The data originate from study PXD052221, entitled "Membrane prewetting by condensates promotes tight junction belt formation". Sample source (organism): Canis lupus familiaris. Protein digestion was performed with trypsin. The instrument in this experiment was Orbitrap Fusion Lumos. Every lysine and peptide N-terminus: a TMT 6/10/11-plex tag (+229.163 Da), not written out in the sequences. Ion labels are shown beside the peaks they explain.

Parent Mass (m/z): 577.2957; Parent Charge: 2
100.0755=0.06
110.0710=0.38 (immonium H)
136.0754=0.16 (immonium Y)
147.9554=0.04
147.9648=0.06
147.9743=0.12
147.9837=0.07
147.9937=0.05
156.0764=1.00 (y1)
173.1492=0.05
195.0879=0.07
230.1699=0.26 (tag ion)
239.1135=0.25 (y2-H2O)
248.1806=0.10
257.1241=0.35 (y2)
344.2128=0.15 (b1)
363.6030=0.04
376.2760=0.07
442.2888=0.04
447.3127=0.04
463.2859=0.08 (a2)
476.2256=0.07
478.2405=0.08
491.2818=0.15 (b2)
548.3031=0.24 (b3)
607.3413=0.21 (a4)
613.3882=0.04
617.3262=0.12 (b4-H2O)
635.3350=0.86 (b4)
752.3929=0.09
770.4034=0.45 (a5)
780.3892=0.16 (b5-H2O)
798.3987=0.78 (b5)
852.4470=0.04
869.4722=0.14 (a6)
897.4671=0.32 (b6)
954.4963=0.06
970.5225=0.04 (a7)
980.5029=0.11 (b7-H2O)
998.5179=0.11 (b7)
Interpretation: NFGSYVTH (confidence 99%)
Chemical formula: C50[13C]4H77N12[15N]O15; Monoisotopic mass: 1152.5767 Da; Precursor mass error: +0.2 ppm; Explained intensity: 84%; Backbone bonds with an ion: 7 of 7; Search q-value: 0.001; Peptide ends: one end was not made by the enzyme